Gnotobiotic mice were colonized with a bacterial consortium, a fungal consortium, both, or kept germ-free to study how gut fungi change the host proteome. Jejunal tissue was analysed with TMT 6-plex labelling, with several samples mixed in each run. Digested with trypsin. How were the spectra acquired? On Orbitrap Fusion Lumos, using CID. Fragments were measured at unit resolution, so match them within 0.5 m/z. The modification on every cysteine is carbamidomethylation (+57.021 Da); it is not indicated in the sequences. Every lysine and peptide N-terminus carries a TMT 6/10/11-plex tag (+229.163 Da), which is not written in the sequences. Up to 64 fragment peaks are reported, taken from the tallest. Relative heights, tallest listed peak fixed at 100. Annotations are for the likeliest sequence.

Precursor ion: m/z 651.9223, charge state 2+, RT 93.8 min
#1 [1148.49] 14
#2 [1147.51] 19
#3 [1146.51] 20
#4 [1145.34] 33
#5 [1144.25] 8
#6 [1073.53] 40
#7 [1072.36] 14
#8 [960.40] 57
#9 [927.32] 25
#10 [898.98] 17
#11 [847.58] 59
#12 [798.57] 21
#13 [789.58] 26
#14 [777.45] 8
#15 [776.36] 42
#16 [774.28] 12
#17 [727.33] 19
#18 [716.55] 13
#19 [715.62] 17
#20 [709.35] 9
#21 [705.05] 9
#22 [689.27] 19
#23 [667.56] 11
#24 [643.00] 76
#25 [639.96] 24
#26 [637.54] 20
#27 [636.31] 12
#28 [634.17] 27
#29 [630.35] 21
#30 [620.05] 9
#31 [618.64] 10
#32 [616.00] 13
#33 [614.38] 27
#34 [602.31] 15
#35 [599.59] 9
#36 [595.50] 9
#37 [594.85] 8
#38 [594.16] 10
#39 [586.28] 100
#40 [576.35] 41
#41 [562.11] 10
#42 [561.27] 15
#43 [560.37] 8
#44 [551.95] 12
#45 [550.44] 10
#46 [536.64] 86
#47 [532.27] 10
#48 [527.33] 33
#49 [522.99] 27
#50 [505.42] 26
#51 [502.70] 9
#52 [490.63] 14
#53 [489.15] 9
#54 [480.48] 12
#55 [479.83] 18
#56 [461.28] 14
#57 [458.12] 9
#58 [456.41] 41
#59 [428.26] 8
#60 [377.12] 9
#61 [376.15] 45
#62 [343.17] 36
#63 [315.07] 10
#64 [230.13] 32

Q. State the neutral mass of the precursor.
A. 1301.830 Da. Working: subtract the proton mass 1.00728 from the m/z, then multiply by 2.

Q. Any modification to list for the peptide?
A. No, none to report.

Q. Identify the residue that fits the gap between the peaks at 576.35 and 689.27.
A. The separation is 112.92, consistent with leucine or isoleucine (L/I) at residue mass 113.08.

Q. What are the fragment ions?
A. 376.15 is y1 | 505.42 is y2 | 576.35 is y3 | 689.27 is y4 | 776.36 is y5 | 847.58 is y6 | 960.40 is y7 | 343.17 is b1 | 456.41 is b2 | 527.33 is b3 | 614.38 is b4 | 727.33 is b5 | 798.57 is b6 | 428.26 is a2 | 643.00 is p-H2O^2+ | 377.12 is y1 iso1 | 777.45 is y5 iso1

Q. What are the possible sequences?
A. {"LLASLAEK": 0.99}

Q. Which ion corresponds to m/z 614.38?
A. The m/z 614.38 peak is b4, meaning the first 4 residues (LLAS), charge 1+.